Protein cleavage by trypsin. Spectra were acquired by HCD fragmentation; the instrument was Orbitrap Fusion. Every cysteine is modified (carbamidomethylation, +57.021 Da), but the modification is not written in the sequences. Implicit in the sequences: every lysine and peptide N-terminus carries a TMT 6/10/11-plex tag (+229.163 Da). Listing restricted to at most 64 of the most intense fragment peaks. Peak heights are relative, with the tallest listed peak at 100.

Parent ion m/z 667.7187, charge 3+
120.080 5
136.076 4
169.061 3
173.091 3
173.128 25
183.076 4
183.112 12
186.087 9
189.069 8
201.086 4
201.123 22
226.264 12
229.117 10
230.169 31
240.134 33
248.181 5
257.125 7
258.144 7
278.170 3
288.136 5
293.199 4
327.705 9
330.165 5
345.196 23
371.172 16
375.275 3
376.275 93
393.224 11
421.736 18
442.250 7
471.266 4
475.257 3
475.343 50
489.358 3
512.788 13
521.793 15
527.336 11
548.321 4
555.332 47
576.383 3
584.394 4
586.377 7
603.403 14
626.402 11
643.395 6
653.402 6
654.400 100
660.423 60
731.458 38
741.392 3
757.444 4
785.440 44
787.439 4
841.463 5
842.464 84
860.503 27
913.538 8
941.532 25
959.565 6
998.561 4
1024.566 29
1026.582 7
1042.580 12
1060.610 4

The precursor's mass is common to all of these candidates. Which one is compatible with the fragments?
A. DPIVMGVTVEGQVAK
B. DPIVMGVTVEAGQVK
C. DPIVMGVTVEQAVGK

B, peptide DPIVMGVTVEAGQVK. Looking at matched b and y ions, we get 13 for A, 16 for B and 14 for C.

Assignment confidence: almost certain, 99%
Annotated peaks:
* 376.275 = y1
* 475.343 = y2
* 603.403 = y3
* 660.423 = y4
* 731.458 = y5
* 860.503 = y6
* 959.565 = y7
* 1060.610 = y8
* 345.196 = b1
* 442.250 = b2
* 555.332 = b3
* 654.400 = b4
* 785.440 = b5
* 842.464 = b6
* 941.532 = b7
* 1042.580 = b8
* 586.377 = y3-NH3
* 643.395 = y4-NH3
* 1024.566 = b8-H2O
* 527.336 = a3
* 626.402 = a4
* 757.444 = a5
* 913.538 = a7
* 173.091 = internal EA-CO
* 173.128 = internal VT-CO
* 183.076 = internal EA-H2O
* 183.112 = internal VT-H2O
* 186.087 = internal GQ
* 189.069 = internal MG
* 201.086 = internal EA
* 201.123 = internal VT
* 229.117 = internal VE
* 240.134 = internal GVT-H2O
* 257.125 = internal AGQ
* 258.144 = internal GVT
* 288.136 = internal VMG
* 330.165 = internal TVE
* 230.169 = tag ion